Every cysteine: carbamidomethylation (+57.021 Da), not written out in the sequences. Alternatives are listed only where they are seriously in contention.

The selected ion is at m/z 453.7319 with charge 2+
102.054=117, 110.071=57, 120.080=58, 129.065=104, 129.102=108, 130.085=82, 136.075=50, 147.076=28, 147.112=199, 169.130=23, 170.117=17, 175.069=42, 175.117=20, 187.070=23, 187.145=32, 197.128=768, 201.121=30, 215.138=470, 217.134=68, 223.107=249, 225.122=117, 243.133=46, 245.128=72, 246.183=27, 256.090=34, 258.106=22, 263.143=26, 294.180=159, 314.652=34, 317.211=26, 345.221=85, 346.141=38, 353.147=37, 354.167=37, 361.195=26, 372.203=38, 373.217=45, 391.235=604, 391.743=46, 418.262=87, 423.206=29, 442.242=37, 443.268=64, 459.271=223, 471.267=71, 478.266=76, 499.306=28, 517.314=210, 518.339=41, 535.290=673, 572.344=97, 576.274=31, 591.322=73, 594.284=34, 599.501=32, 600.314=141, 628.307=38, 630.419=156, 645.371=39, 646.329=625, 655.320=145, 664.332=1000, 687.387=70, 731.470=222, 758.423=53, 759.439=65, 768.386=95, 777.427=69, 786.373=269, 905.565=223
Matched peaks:
147.11	y(1)
294.18	y(2)
391.24	y(3)
478.27	y(4)
535.29	y(5)
664.33	y(6)
777.43	y(7)
243.13	b(2)
129.10	y(1)-H2O
130.09	y(1)-NH3
646.33	y(6)-H2O
225.12	b(2)-H2O
354.17	b(3)-H2O
102.05	a(1)
215.14	a(2)
187.07	internal EG
217.13	internal PF-CO
245.13	internal PF
120.08	immonium F
Sequence: EIEGSPFK (prob. 99%)
Elemental formula: C41H63N9O14 | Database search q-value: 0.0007 | Source protein: Filamin-A (cher, Q9VEN1) | Protein positions: 1207-1214 | Residues the ladder does not order: none

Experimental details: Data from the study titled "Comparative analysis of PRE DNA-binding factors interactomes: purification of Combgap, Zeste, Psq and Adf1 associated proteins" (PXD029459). The biological material was derived from Drosophila melanogaster. Experimental condition: strain: S2 cells; material: nuclear extract; extract: immunoprecipitation eluate. Digestion enzyme: trypsin. Note that the instrument was Orbitrap Fusion Lumos.